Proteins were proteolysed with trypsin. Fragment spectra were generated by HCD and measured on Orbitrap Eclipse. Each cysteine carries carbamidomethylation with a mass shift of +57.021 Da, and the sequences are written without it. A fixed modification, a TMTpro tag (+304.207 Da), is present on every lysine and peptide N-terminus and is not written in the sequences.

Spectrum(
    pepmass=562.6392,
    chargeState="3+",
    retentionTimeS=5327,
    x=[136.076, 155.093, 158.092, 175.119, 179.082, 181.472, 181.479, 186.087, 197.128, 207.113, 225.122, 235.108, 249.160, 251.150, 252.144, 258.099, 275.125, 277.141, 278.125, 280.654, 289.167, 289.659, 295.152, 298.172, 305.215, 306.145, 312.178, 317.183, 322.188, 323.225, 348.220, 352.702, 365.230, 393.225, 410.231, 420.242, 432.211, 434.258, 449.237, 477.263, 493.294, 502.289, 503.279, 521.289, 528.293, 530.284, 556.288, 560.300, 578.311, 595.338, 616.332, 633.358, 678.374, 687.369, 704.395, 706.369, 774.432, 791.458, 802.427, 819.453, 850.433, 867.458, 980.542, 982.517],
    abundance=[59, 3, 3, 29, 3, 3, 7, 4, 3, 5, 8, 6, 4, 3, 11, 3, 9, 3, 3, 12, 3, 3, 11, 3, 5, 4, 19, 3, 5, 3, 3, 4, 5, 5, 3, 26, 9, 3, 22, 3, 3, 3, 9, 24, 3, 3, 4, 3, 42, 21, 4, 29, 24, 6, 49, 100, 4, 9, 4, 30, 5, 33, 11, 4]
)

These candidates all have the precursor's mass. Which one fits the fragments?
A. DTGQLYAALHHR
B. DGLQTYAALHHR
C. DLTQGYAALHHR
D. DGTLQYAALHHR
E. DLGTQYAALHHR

A, which is DTGQLYAALHHR. Matches (b and y ions) = 16 for A, 13 for B, 12 for C, 14 for D and 12 for E.

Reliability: 99%
Matched peaks:
| m/z | ion |
|---|---|
| 136.076 | Imm-Y |
| 158.092 | y1-NH3 |
| 175.119 | y1 |
| 186.087 | GQ internal |
| 207.113 | YA-CO internal |
| 225.122 | y3^2 |
| 235.108 | YA internal |
| 251.150 | LH internal |
| 275.125 | HH internal |
| 295.152 | y2-NH3 |
| 305.215 | tag ion |
| 306.145 | YAA internal |
| 312.178 | y2 |
| 317.183 | y5^2 |
| 322.188 | ALH internal |
| 352.702 | y6^2 |
| 393.225 | AALH internal |
| 420.242 | b1 |
| 432.211 | y3-NH3 |
| 449.237 | y3 |
| 493.294 | a2 |
| 503.279 | b2-H2O |
| 521.289 | b2 |
| 560.300 | b3-H2O |
| 578.311 | b3 |
| 616.332 | y5-NH3 |
| 633.358 | y5 |
| 678.374 | a4 |
| 687.369 | y6-NH3 |
| 704.395 | y6 |
| 706.369 | b4 |
| 791.458 | a5 |
| 802.427 | b5-NH3 |
| 819.453 | b5 |
| 850.433 | y7-NH3 |
| 867.458 | y7 |
| 980.542 | y8 |
| 982.517 | b6 |